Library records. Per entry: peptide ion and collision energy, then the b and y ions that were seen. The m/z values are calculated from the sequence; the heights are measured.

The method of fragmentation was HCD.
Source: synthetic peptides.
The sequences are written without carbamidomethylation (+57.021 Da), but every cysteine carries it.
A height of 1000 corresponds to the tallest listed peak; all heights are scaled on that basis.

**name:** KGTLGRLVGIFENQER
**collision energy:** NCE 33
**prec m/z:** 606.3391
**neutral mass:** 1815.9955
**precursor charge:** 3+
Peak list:
175.119	210 y1+
186.124	70 b2+
304.162	30 y2+
307.193	30 b6++
363.735	10 b7++
411.691	40 y6++
413.269	30 b8++
432.220	30 y3+
441.780	50 b9++
498.322	50 b10++
546.263	170 y4+
571.856	20 b11++
636.377	20 b12++
675.306	130 y5+
680.870	10 y11++
693.399	10 b13++
709.381	130 y12++
765.923	120 y13++
816.447	210 y14++
822.374	160 y6+
844.958	1000 y15++
882.552	30 b9+
935.458	10 y7+
992.480	70 y8+
995.636	20 b10+
1091.548	20 y9+
1204.632	10 y10+
$$$$

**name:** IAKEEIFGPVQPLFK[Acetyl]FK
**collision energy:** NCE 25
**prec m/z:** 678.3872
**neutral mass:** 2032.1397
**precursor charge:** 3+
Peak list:
147.113	50 y1+
294.181	40 y2+
411.250	350 y6++
493.271	130 b9++
542.805	120 b10++
573.340	70 y9++
606.835	130 b11++
611.355	50 y4+
675.384	40 y11++
684.393	70 b6+
821.492	1000 y6+
831.461	200 b7+
870.490	40 b15++
888.483	260 b8+
925.017	50 y15++
949.551	160 y7+
1084.604	160 b10+
1212.662	70 b11+
$$$$

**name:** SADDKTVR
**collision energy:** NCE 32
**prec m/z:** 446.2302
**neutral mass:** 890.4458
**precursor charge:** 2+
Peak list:
159.076	460 b2+
175.119	260 y1+
252.169	120 y4++
274.103	120 b3+
274.187	110 y2+
309.682	350 y5++
367.196	440 y6++
375.235	570 y3+
402.714	320 y7++
503.330	460 y4+
618.357	510 y5+
733.384	1000 y6+
804.421	60 y7+
$$$$

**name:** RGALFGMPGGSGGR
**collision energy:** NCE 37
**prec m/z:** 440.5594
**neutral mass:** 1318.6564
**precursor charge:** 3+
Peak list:
175.119	140 y1+
285.167	10 b3+
289.162	50 y3+
294.148	320 y7++
376.194	50 y4+
398.251	220 b4+
433.215	220 y5+
490.237	1000 y6+
545.319	110 b5+
587.290	780 y7+
602.341	900 b6+
733.381	120 b7+
775.352	10 y9+
$$$$

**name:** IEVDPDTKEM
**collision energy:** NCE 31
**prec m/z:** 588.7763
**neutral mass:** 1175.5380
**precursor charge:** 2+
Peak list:
150.058	50 y1+
243.134	1000 b2+
279.101	20 y2+
342.202	60 b3+
360.665	160 y6++
407.196	90 y3+
418.179	30 y7++
457.229	80 b4+
508.244	140 y4+
623.271	40 y5+
720.323	670 y6+
770.357	10 b7+
835.350	170 y7+
934.419	250 y8+
1027.494	20 b9+
1063.461	90 y9+
$$$$

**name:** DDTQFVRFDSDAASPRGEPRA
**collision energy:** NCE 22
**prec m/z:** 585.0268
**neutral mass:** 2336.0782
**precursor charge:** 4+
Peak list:
231.061	250 b2+
332.109	100 b3+
343.209	120 y3+
460.167	50 b4+
470.752	60 y9++
506.270	120 y10++
544.601	490 y15+++
563.784	110 y11++
577.624	450 y16+++
607.300	230 y12++
626.647	1000 y17+++
664.813	90 y13++
669.333	740 y18+++
703.015	680 y19+++
738.347	130 y14++
741.358	80 y20+++
$$$$

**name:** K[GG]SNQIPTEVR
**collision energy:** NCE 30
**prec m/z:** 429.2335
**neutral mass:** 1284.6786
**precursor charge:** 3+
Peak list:
175.119	70 y1+
222.614	20 b3++
274.187	130 y2+
286.643	20 b4++
301.169	110 y5++
330.177	50 b2+
403.230	30 y3+
444.220	60 b3+
504.278	100 y4+
572.279	400 b4+
601.330	1000 y5+
685.363	20 b5+
714.414	10 y6+
$$$$

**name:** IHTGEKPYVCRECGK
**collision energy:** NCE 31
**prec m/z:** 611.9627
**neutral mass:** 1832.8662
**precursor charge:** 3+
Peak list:
147.113	50 y1+
204.134	30 y2+
251.150	710 b2+
352.198	80 b3+
364.165	50 y3+
513.274	10 b9++
538.262	20 b5+
584.766	130 y9++
648.813	120 y10++
649.309	110 y5+
666.357	10 b6+
713.334	10 y11++
741.845	230 y12++
792.369	1000 y13++
809.339	80 y6+
815.877	10 b13++
844.388	20 b14++
860.898	50 y14++
908.408	60 y7+
1071.471	30 y8+
1168.524	260 y9+
$$$$

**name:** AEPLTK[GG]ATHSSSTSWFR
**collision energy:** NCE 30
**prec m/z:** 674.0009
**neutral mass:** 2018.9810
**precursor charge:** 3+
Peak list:
175.119	71 y1+
201.087	282 b2+
298.140	24 b3+
322.187	24 y2+
508.267	24 y3+
547.754	94 y9++
595.299	165 y4+
598.278	35 y10++
633.797	71 y11++
696.346	71 y5+
754.866	200 y12++
783.378	129 y6+
805.390	800 y13++
861.932	318 y14++
870.410	212 y7+
910.458	1000 y15++
957.442	329 y8+
1094.501	118 y9+
1195.549	82 y10+
1266.586	82 y11+
1508.724	12 y12+
$$$$

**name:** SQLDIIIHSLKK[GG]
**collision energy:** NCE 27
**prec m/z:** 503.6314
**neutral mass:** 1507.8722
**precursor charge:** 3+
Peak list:
216.098	390 b2+
261.156	70 y1+
329.182	30 b3+
363.716	60 y5++
389.251	40 y2+
420.259	30 y6++
444.209	10 b4+
476.801	70 y7++
502.335	10 y3+
533.343	120 y8++
589.367	70 y4+
590.856	300 y9++
647.398	1000 y10++
711.427	20 y11++
726.426	160 y5+
839.510	90 y6+
952.594	20 y7+
$$$$

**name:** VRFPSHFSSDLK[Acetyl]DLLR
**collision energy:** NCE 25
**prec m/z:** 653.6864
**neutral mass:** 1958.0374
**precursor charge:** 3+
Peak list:
175.119	120 y1+
288.203	40 y2+
362.698	910 b6++
401.287	240 y3+
436.232	920 b7++
479.748	700 b8++
516.314	250 y4+
523.264	110 b9++
580.778	880 b10++
587.330	120 b5+
618.335	240 y10++
637.320	340 b11++
686.420	340 y5+
686.865	120 y11++
722.373	180 b12++
724.389	520 b6+
778.907	60 y13++
779.886	410 b13++
799.504	330 y6+
836.428	180 b14++
852.441	140 y14++
892.970	130 b15++
914.531	260 y7+
1001.563	480 y8+
1088.595	1000 y9+
1235.663	360 y10+
$$$$

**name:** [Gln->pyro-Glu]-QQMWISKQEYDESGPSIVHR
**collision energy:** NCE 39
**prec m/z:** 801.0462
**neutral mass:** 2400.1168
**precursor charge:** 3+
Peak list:
175.119	940 y1+
240.098	1000 b2+
312.178	410 y2+
354.711	190 y6++
371.138	680 b3+
383.222	40 y7++
411.246	570 y3+
524.330	280 y4+
557.218	870 b4+
611.362	560 y5+
670.302	90 b5+
708.415	630 y6+
757.334	30 b6+
765.437	620 y7+
852.469	650 y8+
981.511	330 y9+
1013.487	90 b8+
1096.538	280 y10+
1142.530	80 b9+
1259.601	190 y11+
1388.644	120 y12+
1516.703	50 y13+
$$$$